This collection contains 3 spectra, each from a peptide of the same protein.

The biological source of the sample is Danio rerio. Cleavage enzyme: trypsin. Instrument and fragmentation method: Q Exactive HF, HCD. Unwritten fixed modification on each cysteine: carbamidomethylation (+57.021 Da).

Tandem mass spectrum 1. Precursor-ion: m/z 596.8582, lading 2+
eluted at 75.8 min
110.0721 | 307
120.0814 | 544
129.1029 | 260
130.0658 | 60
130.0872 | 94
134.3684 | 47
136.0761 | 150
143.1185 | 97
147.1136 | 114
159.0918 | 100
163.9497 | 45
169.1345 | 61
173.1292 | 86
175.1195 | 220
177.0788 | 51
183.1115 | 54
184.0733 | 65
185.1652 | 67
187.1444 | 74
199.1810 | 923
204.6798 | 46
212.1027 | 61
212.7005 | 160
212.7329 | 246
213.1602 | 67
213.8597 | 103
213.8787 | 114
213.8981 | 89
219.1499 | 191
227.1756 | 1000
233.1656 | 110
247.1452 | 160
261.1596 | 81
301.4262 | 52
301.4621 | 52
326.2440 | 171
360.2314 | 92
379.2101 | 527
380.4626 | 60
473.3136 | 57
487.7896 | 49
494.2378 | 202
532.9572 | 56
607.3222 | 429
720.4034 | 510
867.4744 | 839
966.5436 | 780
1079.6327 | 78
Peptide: LLVFLIDGFR
Confidence: 99%
Other possibilities: none found
Interpreted peaks: imm. F 120.0814 | y1+ 175.1195 | int. LV-CO 185.1652 | a2+ 199.1810 | int. LV 213.1602 | int. VF-CO 219.1499 | b2+ 227.1756 | int. FL-CO 233.1656 | int. VF 247.1452 | int. FL 261.1596 | b3+ 326.2440 | int. LVF 360.2314 | y3+ 379.2101 | b4+ 473.3136 | y4+ 494.2378 | y5+ 607.3222 | y6+ 720.4034 | y7+ 867.4744 | y8+ 966.5436 | y9+ 1079.6327

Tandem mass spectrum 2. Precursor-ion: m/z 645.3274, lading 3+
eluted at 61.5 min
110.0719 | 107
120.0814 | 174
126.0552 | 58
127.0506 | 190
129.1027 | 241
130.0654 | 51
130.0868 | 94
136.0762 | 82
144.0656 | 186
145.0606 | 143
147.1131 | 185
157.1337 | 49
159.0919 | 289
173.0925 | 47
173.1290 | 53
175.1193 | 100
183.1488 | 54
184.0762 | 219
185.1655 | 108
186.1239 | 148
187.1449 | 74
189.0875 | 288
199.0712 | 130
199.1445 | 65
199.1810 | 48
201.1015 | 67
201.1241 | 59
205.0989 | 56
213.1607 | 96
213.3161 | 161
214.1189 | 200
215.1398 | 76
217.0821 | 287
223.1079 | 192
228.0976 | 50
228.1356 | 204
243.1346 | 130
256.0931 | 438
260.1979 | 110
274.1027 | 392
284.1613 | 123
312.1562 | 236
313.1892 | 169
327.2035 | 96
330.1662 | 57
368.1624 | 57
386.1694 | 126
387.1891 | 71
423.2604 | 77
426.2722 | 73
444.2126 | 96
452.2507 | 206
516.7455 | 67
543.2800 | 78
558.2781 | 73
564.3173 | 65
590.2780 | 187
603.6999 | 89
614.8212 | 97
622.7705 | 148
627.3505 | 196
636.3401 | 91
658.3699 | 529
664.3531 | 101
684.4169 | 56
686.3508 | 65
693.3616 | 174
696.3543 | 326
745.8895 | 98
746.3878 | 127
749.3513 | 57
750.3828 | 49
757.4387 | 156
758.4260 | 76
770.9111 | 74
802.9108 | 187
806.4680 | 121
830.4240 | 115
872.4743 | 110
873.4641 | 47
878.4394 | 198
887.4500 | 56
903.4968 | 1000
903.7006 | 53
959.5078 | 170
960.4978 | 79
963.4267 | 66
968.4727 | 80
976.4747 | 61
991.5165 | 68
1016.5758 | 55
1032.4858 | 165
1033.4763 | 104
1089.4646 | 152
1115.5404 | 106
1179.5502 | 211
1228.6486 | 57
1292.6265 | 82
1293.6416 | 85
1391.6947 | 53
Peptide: DTINVVLFSDHGM[Oxidation]TQLK
Confidence: 99%
Other possibilities: none found
Interpreted peaks: imm. H 110.0719 | imm. F 120.0814 | y1-H2O+ 129.1027 | y1-NH3+ 130.0868 | y1+ 147.1131 | a2+ 189.0875 | b2-H2O+ 199.0712 | b2+ 217.0821 | y2+ 260.1979 | b3-H2O+ 312.1562 | int. NVV 313.1892 | int. INV 327.2035 | b3+ 330.1662 | int. INVV 426.2722 | b4+ 444.2126 | y9++ 516.7455 | b5+ 543.2800 | y10-CH4SO++ 558.2781 | y10++ 590.2780 | y5+ 636.3401 | y12-CH4SO++ 664.3531 | y6+ 693.3616 | y12++ 696.3543 | y13++ 745.8895 | y13++ iso1 746.3878 | y14-CH4SO++ 770.9111 | y14++ 802.9108 | y7+ 830.4240 | y9+ 1032.4858 | y10+ 1179.5502 | y11+ 1292.6265 | y12+ 1391.6947
Apparently also in the isolation window: GSELPLEQAFAK [z=2] - b2+ 145.0606 | b3+ 274.1027 | b4+ 387.1891 | y5+ 564.3173 | y8+ 903.4968 | y9+ 1016.5758

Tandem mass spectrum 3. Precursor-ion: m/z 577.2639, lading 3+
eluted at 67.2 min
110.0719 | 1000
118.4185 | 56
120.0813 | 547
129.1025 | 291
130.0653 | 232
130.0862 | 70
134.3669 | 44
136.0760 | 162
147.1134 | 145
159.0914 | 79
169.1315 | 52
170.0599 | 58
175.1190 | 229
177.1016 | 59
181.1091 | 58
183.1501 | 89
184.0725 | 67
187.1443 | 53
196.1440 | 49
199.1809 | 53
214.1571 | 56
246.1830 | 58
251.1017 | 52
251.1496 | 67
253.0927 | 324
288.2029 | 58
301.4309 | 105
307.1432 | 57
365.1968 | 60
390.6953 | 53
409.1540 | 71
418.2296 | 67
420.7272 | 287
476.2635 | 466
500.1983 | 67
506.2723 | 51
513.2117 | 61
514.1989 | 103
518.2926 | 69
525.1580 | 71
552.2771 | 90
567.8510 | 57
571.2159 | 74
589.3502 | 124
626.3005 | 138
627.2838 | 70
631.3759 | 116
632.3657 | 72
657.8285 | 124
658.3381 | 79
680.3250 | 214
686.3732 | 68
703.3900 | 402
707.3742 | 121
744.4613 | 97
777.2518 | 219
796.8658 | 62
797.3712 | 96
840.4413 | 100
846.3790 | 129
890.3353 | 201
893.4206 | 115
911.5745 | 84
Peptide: HDYMDDLHNLPGFR
Confidence: 99%
Other possibilities: none found
Interpreted peaks: imm. H 110.0719 | imm. F 120.0813 | imm. Y 136.0760 | y1+ 175.1190 | int. LH 251.1496 | b2+ 253.0927 | y7++ 420.7272 | y4+ 476.2635 | b8++ 514.1989 | b9++ 571.2159 | y5+ 589.3502 | y11++ 657.8285 | y6-NH3+ 686.3732 | y6+ 703.3900 | b6+ 777.2518 | y13++ 796.8658 | y13++ iso1 797.3712 | y7+ 840.4413 | b7+ 890.3353

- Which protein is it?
  Glycerophosphocholine cholinephosphodiesterase ENPP6 (enpp6, Q5BKW7).

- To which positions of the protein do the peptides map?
  LLVFLIDGFR (26-35), HDYMDDLHNLPGFR (36-49), DTINVVLFSDHGMTQLK (229-245).

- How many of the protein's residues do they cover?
  Of the 438 residues in the protein, the peptides cover 41, or 9%.